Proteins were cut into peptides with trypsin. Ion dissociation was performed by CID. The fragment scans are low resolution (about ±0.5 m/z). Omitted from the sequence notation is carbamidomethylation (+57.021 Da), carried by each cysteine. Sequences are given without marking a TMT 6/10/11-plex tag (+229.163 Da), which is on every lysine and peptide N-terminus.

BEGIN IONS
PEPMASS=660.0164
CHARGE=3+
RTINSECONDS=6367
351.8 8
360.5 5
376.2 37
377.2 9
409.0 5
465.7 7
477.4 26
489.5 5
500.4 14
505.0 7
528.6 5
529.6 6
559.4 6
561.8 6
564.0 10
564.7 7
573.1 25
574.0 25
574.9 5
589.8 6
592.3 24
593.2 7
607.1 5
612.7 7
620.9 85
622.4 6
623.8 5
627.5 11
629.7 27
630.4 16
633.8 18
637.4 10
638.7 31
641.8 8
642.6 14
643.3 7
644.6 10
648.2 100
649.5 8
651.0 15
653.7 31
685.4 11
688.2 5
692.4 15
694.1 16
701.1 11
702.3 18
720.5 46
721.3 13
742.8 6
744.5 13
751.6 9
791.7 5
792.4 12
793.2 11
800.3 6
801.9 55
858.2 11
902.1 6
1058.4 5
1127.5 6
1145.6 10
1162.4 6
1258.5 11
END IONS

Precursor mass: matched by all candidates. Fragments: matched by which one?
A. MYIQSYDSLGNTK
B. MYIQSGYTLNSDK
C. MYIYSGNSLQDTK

Best fit: C
Count of matched b and y ions: 6 for A, 5 for B and 11 for C.

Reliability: 99%
Annotation: [(620.9, "b9-H2O²⁺"), (801.9, "b12²⁺"), (720.5, "y4"), (376.2, "y1"), (629.7, "b9²⁺"), (477.4, "y2"), (573.1, "b8²⁺"), (592.3, "y3"), (702.3, "y4-H2O"), (694.1, "b10²⁺"), (721.3, "y4+i"), (1258.5, "b9"), (1145.6, "b8"), (637.4, "b3"), (751.6, "b11²⁺"), (377.2, "y1+i"), (593.2, "y3+i"), (589.8, "y9²⁺"), (800.3, "b4"), (1127.5, "b8-H2O"), (1058.4, "b7")]